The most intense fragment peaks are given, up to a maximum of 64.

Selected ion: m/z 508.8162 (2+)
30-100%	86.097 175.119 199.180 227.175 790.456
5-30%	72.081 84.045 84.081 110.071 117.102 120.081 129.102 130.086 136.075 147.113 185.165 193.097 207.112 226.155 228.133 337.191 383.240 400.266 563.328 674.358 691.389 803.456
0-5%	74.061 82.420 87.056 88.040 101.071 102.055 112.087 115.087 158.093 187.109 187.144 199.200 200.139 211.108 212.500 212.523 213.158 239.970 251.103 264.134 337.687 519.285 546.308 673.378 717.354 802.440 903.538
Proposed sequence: LLVQYPKR
Est. probability: 99%
Other possibilities: none
PTMs: none | Error: -0.0 ppm | Share of listed intensity explained: 75% | Observed mass: 1015.618 Da | Order taken from the database: P6-K7
Peak labels:
* 72.081 = imm. V
* 84.045 = imm. Q-NH3
* 84.081 = imm. K-NH3
* 86.097 = imm. L/I
* 101.071 = imm. Q
* 112.087 = imm. R-NH3
* 136.075 = imm. Y
* 158.093 = y1-NH3
* 175.119 = y1
* 185.165 = int LV-CO
* 199.180 = a2
* 200.139 = int VQ-CO
* 213.158 = int LV
* 226.155 = int PK
* 227.175 = b2
* 228.133 = int VQ
* 337.687 = y5-NH3++
* 383.240 = y3-NH3
* 400.266 = y3
* 546.308 = y4-NH3
* 563.328 = y4
* 674.358 = y5-NH3
* 691.389 = y5
* 790.456 = y6
* 903.538 = y7

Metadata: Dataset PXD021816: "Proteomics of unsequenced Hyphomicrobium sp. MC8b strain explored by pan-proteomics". Source species: Hyphomicrobium sp. MC8b. Sample conditions: strain: MC8b; material: cells; medium: mineral minimal medium; time: exponential phase; genome: PRJEB40967. The digest was prepared with trypsin. The data come from Q Exactive HF.